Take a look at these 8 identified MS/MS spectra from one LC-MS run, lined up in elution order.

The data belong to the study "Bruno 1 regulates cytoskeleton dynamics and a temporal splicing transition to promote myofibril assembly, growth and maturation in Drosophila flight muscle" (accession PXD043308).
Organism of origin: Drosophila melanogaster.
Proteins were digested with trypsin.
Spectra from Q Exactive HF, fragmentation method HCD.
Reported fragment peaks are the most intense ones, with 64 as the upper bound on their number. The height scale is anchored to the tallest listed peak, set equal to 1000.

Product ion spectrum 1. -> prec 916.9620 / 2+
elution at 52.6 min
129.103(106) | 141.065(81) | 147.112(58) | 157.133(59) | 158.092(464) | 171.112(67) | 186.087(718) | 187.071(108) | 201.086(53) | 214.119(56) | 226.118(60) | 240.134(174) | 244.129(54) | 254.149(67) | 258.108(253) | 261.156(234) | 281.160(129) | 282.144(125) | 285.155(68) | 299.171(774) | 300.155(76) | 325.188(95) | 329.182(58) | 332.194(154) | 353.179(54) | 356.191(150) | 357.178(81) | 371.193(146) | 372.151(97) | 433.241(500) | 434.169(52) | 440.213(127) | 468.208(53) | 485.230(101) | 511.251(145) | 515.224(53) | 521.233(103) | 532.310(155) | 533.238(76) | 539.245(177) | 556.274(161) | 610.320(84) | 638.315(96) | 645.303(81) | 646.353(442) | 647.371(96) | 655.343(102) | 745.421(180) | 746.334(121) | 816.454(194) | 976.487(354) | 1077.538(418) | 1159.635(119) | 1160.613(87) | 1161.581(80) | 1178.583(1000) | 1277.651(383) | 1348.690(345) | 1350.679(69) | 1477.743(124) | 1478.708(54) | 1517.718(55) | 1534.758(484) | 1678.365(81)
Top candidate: NAIGEAVTTC[Carbamidomethyl]AVNVTANK
Confidence: 99%
Modified residues: carbamidomethylation on C10 | Bonds covered: 16 of 17
Fragment annotation:
129.103(106) y1-H2O | 141.065(81) none | 147.112(58) y1 | 157.133(59) none | 158.092(464) a2 | 171.112(67) int. IG | 186.087(718) b2 | 187.071(108) int. GE | 201.086(53) int. EA | 214.119(56) int. VN | 226.118(60) none | 240.134(174) none | 244.129(54) y2-NH3 | 254.149(67) none | 258.108(253) int. GEA | 261.156(234) y2 | 281.160(129) b3-H2O | 282.144(125) b3-NH3 | 285.155(68) int. AVN | 299.171(774) b3 | 300.155(76) int. IGE | 325.188(95) none | 329.182(58) none | 332.194(154) y3 | 353.179(54) none | 356.191(150) b4 | 357.178(81) int. GEAV | 371.193(146) int. AIGE | 372.151(97) none | 433.241(500) y4 | 434.169(52) int. TTC[Carbamidomethyl]A | 440.213(127) none | 468.208(53) b5-NH3 | 485.230(101) b5 | 511.251(145) none | 515.224(53) none | 521.233(103) none | 532.310(155) y5 | 533.238(76) none | 539.245(177) b6-NH3 | 556.274(161) b6 | 610.320(84) none | 638.315(96) b7-NH3 | 645.303(81) none | 646.353(442) y6 | 647.371(96) none | 655.343(102) b7 | 745.421(180) y7 | 746.334(121) none | 816.454(194) y8 | 976.487(354) y9 | 1077.538(418) y10 | 1159.635(119) none | 1160.613(87) none | 1161.581(80) none | 1178.583(1000) y11 | 1277.651(383) y12 | 1348.690(345) y13 | 1350.679(69) none | 1477.743(124) y14 | 1478.708(54) none | 1517.718(55) y15-NH3 | 1534.758(484) y15 | 1678.365(81) none

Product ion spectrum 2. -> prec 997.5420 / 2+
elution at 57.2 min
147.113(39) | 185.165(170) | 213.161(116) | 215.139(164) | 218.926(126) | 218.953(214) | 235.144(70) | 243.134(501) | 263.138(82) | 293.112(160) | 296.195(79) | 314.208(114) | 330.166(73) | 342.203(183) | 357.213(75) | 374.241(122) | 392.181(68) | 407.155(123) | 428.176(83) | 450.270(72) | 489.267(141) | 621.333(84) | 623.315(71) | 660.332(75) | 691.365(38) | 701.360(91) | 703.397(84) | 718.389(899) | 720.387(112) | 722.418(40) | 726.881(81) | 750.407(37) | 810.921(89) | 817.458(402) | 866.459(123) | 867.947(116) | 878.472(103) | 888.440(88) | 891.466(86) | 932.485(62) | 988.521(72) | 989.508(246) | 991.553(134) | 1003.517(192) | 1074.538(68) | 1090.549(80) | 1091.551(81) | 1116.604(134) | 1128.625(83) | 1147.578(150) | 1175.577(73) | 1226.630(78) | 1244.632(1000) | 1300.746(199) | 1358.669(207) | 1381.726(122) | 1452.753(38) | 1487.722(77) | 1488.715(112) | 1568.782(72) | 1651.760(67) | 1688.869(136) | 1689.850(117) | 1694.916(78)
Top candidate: VITLDAHQLHYTIDNLK
Confidence: 99%
Modified residues: none | Bonds covered: 13 of 16
Fragment annotation:
147.113(39) y1 | 185.165(170) a2 | 213.161(116) b2 | 215.139(164) none | 218.926(126) none | 218.953(214) none | 235.144(70) none | 243.134(501) none | 263.138(82) none | 293.112(160) none | 296.195(79) b3-H2O | 314.208(114) b3 | 330.166(73) int. TLD | 342.203(183) none | 357.213(75) y3-NH3 | 374.241(122) y3 | 392.181(68) none | 407.155(123) none | 428.176(83) none | 450.270(72) none | 489.267(141) y4 | 621.333(84) none | 623.315(71) none | 660.332(75) none | 691.365(38) y11(2+) | 701.360(91) none | 703.397(84) y6 | 718.389(899) none | 720.387(112) none | 722.418(40) a7 | 726.881(81) y12(2+) | 750.407(37) b7 | 810.921(89) b14(2+) | 817.458(402) none | 866.459(123) y7 | 867.947(116) b15(2+) | 878.472(103) b8 | 888.440(88) none | 891.466(86) y15(2+) | 932.485(62) none | 988.521(72) p-H2O(2+) | 989.508(246) none | 991.553(134) b9 | 1003.517(192) y8 | 1074.538(68) none | 1090.549(80) none | 1091.551(81) none | 1116.604(134) y9 | 1128.625(83) b10 | 1147.578(150) none | 1175.577(73) none | 1226.630(78) y10-H2O | 1244.632(1000) none | 1300.746(199) none | 1358.669(207) none | 1381.726(122) y11 | 1452.753(38) y12 | 1487.722(77) none | 1488.715(112) none | 1568.782(72) none | 1651.760(67) none | 1688.869(136) none | 1689.850(117) none | 1694.916(78) none
Probably co-isolated: LEVYENPGTGDVPPTFTR (2+), giving b2 243.134, b3 342.203, y5 621.333, y6 718.389, y7 817.458, y8 932.485, y9 989.508, y10 1090.549, y11 1147.578, y12 1244.632, y13 1358.669, y14 1487.722

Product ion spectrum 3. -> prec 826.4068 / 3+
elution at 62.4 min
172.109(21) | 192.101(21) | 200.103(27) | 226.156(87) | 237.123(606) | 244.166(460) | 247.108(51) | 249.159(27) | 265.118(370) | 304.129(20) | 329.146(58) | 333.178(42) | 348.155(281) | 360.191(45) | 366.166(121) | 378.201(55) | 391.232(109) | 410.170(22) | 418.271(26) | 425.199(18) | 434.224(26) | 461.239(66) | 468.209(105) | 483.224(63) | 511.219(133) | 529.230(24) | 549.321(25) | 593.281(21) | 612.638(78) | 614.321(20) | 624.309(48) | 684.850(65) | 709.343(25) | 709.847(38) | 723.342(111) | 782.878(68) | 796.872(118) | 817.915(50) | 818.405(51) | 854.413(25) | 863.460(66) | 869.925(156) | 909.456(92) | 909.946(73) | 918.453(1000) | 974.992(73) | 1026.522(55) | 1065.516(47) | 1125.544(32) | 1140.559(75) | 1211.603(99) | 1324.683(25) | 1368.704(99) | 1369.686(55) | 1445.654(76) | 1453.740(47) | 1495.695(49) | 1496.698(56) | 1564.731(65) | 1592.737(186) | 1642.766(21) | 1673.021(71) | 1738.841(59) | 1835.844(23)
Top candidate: TYTYLPPGTDFRPETSPYFPK
Confidence: 90%
Modified residues: none | Bonds covered: 9 of 20
Fragment annotation:
172.109(21) none | 192.101(21) none | 200.103(27) none | 226.156(87) y2-H2O | 237.123(606) a2 | 244.166(460) y2 | 247.108(51) b2-H2O | 249.159(27) none | 265.118(370) b2 | 304.129(20) none | 329.146(58) none | 333.178(42) none | 348.155(281) b3-H2O | 360.191(45) int. TYL-H2O | 366.166(121) b3 | 378.201(55) int. TYL | 391.232(109) y3 | 410.170(22) none | 418.271(26) none | 425.199(18) none | 434.224(26) none | 461.239(66) none | 468.209(105) int. PPGTD | 483.224(63) none | 511.219(133) b4-H2O | 529.230(24) b4 | 549.321(25) none | 593.281(21) none | 612.638(78) none | 614.321(20) none | 624.309(48) b5-H2O | 684.850(65) y11(2+) | 709.343(25) none | 709.847(38) none | 723.342(111) none | 782.878(68) none | 796.872(118) none | 817.915(50) none | 818.405(51) b7-H2O | 854.413(25) none | 863.460(66) none | 869.925(156) y15(2+) | 909.456(92) none | 909.946(73) y16-NH3(2+) | 918.453(1000) y16(2+) | 974.992(73) y17(2+) | 1026.522(55) none | 1065.516(47) y9 | 1125.544(32) none | 1140.559(75) none | 1211.603(99) none | 1324.683(25) none | 1368.704(99) y11 | 1369.686(55) none | 1445.654(76) none | 1453.740(47) none | 1495.695(49) none | 1496.698(56) none | 1564.731(65) none | 1592.737(186) none | 1642.766(21) none | 1673.021(71) none | 1738.841(59) y15 | 1835.844(23) none

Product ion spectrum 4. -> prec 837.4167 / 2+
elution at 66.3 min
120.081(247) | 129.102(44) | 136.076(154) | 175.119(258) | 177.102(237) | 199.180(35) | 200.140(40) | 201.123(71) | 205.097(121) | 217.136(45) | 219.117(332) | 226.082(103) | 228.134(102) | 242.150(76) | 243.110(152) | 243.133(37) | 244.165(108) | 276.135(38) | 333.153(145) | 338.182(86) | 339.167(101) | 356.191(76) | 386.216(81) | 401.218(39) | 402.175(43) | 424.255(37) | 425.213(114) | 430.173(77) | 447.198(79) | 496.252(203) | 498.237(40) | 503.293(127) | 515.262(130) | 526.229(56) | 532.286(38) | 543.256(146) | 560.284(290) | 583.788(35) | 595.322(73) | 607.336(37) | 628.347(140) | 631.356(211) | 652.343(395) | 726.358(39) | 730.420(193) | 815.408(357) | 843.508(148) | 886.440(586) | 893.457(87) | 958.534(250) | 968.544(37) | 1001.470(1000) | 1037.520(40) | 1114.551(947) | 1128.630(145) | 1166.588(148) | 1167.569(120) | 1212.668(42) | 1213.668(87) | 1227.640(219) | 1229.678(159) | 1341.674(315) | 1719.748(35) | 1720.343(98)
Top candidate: GFQNLIDAYGVASYR
Confidence: 99%
Modified residues: none | Bonds covered: 13 of 14
Fragment annotation:
120.081(247) imm. F | 129.102(44) none | 136.076(154) imm. Y | 175.119(258) y1 | 177.102(237) a2 | 199.180(35) none | 200.140(40) int. NL-CO | 201.123(71) none | 205.097(121) b2 | 217.136(45) none | 219.117(332) none | 226.082(103) none | 228.134(102) int. NL | 242.150(76) none | 243.110(152) int. QN | 243.133(37) none | 244.165(108) none | 276.135(38) int. FQ | 333.153(145) b3 | 338.182(86) y2 | 339.167(101) none | 356.191(76) int. QNL | 386.216(81) none | 401.218(39) none | 402.175(43) none | 424.255(37) none | 425.213(114) y3 | 430.173(77) b4-NH3 | 447.198(79) b4 | 496.252(203) y4 | 498.237(40) none | 503.293(127) none | 515.262(130) none | 526.229(56) none | 532.286(38) a5 | 543.256(146) b5-NH3 | 560.284(290) b5 | 583.788(35) none | 595.322(73) y5 | 607.336(37) none | 628.347(140) none | 631.356(211) none | 652.343(395) y6 | 726.358(39) y13-H2O(2+) | 730.420(193) none | 815.408(357) y7 | 843.508(148) none | 886.440(586) y8 | 893.457(87) none | 958.534(250) none | 968.544(37) none | 1001.470(1000) y9 | 1037.520(40) none | 1114.551(947) y10 | 1128.630(145) none | 1166.588(148) none | 1167.569(120) none | 1212.668(42) none | 1213.668(87) none | 1227.640(219) y11 | 1229.678(159) none | 1341.674(315) y12 | 1719.748(35) none | 1720.343(98) none

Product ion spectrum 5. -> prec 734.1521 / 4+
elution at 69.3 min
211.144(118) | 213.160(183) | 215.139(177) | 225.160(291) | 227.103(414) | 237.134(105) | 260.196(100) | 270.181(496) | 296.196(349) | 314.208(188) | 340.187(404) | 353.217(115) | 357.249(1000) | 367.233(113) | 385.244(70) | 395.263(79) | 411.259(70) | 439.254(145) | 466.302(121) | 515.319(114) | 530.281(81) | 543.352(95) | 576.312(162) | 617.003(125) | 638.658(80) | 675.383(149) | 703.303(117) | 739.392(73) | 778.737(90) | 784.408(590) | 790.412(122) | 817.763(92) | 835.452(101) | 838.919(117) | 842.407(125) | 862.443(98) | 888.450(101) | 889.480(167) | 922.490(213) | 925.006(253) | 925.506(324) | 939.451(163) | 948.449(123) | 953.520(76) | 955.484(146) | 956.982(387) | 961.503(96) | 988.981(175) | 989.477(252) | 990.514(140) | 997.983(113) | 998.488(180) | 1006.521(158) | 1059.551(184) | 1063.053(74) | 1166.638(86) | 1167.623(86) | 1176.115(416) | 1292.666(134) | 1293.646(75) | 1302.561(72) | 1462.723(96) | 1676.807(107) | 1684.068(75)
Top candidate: VAVLTVPEIVHVDVFQQHSYESVPLK
Confidence: 99%
Modified residues: none | Bonds covered: 14 of 25
Fragment annotation:
211.144(118) int. PL | 213.160(183) int. VL | 215.139(177) int. LT | 225.160(291) none | 227.103(414) int. PE | 237.134(105) int. VH | 260.196(100) y2 | 270.181(496) b3 | 296.196(349) int. VLT-H2O | 314.208(188) int. VLT | 340.187(404) int. PEI | 353.217(115) none | 357.249(1000) y3 | 367.233(113) none | 385.244(70) int. AVLT | 395.263(79) none | 411.259(70) int. LTVP | 439.254(145) int. VPEI | 466.302(121) b5-H2O | 515.319(114) none | 530.281(81) y9(2+) | 543.352(95) y5 | 576.312(162) int. PEIVH | 617.003(125) none | 638.658(80) none | 675.383(149) int. PEIVHV | 703.303(117) none | 739.392(73) none | 778.737(90) none | 784.408(590) y20(3+) | 790.412(122) none | 817.763(92) none | 835.452(101) y7 | 838.919(117) y14(2+) | 842.407(125) none | 862.443(98) none | 888.450(101) y15(2+) | 889.480(167) none | 922.490(213) y8 | 925.006(253) none | 925.506(324) none | 939.451(163) none | 948.449(123) none | 953.520(76) none | 955.484(146) none | 956.982(387) y16(2+) | 961.503(96) none | 988.981(175) none | 989.477(252) none | 990.514(140) none | 997.983(113) none | 998.488(180) none | 1006.521(158) y17(2+) | 1059.551(184) y9 | 1063.053(74) y18(2+) | 1166.638(86) none | 1167.623(86) none | 1176.115(416) y20(2+) | 1292.666(134) none | 1293.646(75) none | 1302.561(72) none | 1462.723(96) y12 | 1676.807(107) y14 | 1684.068(75) none

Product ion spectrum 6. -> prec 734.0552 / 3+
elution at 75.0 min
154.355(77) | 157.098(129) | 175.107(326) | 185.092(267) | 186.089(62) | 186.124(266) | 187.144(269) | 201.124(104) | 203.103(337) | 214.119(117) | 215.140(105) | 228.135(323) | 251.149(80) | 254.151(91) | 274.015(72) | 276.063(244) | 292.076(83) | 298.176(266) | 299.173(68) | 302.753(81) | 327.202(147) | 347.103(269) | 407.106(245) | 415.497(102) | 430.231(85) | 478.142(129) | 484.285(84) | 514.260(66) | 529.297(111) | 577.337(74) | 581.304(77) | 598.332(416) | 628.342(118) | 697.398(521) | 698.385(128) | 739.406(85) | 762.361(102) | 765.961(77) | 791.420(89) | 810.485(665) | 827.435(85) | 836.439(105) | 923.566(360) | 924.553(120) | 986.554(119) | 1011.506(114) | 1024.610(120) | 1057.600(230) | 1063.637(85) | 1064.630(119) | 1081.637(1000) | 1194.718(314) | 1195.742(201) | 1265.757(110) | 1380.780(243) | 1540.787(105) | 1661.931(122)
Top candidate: TTINVMC[Carbamidomethyl]DALGTILVNHLSK
Confidence: 99%
Modified residues: carbamidomethylation on C7 | Bonds covered: 13 of 19
Fragment annotation:
154.355(77) none | 157.098(129) none | 175.107(326) a2 | 185.092(267) b2-H2O | 186.089(62) none | 186.124(266) int. NV-CO | 187.144(269) int. TI-CO | 201.124(104) int. LS | 203.103(337) b2 | 214.119(117) int. NV | 215.140(105) int. TI | 228.135(323) int. IN | 251.149(80) int. HL | 254.151(91) none | 274.015(72) none | 276.063(244) int. C[Carbamidomethyl]D | 292.076(83) int. MC[Carbamidomethyl] | 298.176(266) b3-H2O | 299.173(68) none | 302.753(81) none | 327.202(147) int. INV | 347.103(269) int. C[Carbamidomethyl]DA | 407.106(245) int. MC[Carbamidomethyl]D | 415.497(102) none | 430.231(85) b4 | 478.142(129) int. MC[Carbamidomethyl]DA | 484.285(84) y4 | 514.260(66) none | 529.297(111) b5 | 577.337(74) none | 581.304(77) y5-NH3 | 598.332(416) y5 | 628.342(118) none | 697.398(521) y6 | 698.385(128) none | 739.406(85) none | 762.361(102) none | 765.961(77) none | 791.420(89) none | 810.485(665) y7 | 827.435(85) y15-H2O(2+) | 836.439(105) y15(2+) | 923.566(360) y8 | 924.553(120) none | 986.554(119) none | 1011.506(114) none | 1024.610(120) y9 | 1057.600(230) none | 1063.637(85) y10-H2O | 1064.630(119) none | 1081.637(1000) y10 | 1194.718(314) y11 | 1195.742(201) none | 1265.757(110) y12 | 1380.780(243) y13 | 1540.787(105) none | 1661.931(122) none

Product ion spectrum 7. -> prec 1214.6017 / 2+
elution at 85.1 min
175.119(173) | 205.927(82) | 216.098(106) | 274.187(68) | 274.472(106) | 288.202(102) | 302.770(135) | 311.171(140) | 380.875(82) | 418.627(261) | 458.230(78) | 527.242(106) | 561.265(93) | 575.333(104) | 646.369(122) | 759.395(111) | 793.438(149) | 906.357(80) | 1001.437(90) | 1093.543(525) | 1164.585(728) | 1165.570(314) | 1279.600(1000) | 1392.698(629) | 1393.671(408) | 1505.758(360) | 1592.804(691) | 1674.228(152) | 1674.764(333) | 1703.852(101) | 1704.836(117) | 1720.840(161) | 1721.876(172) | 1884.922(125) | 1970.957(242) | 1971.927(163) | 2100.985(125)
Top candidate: NTIESYQSLIDAGNEFATWLR
Confidence: 90%
Modified residues: none | Bonds covered: 14 of 20
Fragment annotation:
175.119(173) y1 | 205.927(82) none | 216.098(106) b2 | 274.187(68) none | 274.472(106) none | 288.202(102) y2 | 302.770(135) none | 311.171(140) b3-H2O | 380.875(82) none | 418.627(261) none | 458.230(78) b4 | 527.242(106) b5-H2O | 561.265(93) none | 575.333(104) y4 | 646.369(122) y5 | 759.395(111) none | 793.438(149) y6 | 906.357(80) none | 1001.437(90) none | 1093.543(525) y9 | 1164.585(728) y10 | 1165.570(314) none | 1279.600(1000) y11 | 1392.698(629) y12 | 1393.671(408) none | 1505.758(360) y13 | 1592.804(691) y14 | 1674.228(152) none | 1674.764(333) none | 1703.852(101) y15-NH3 | 1704.836(117) none | 1720.840(161) y15 | 1721.876(172) none | 1884.922(125) none | 1970.957(242) y17 | 1971.927(163) none | 2100.985(125) none

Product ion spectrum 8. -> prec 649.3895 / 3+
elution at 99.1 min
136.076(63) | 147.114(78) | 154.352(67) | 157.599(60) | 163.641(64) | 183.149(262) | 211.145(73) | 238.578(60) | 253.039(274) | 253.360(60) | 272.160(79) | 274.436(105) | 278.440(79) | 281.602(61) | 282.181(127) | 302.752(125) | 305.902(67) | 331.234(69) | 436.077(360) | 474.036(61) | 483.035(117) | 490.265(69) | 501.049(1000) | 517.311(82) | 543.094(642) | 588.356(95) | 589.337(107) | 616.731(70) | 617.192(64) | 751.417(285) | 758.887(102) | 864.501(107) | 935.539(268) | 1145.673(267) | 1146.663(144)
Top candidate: TGLFAVVLPIALYAWALK
Confidence: 99%
Modified residues: none | Bonds covered: 11 of 17
Fragment annotation:
136.076(63) imm. Y | 147.114(78) y1 | 154.352(67) none | 157.599(60) none | 163.641(64) none | 183.149(262) none | 211.145(73) none | 238.578(60) none | 253.039(274) none | 253.360(60) none | 272.160(79) b3 | 274.436(105) none | 278.440(79) none | 281.602(61) none | 282.181(127) int. PIA | 302.752(125) none | 305.902(67) none | 331.234(69) y3 | 436.077(360) none | 474.036(61) none | 483.035(117) none | 490.265(69) b5 | 501.049(1000) none | 517.311(82) y4 | 543.094(642) none | 588.356(95) y5 | 589.337(107) b6 | 616.731(70) none | 617.192(64) none | 751.417(285) y6 | 758.887(102) none | 864.501(107) y7 | 935.539(268) y8 | 1145.673(267) y10 | 1146.663(144) none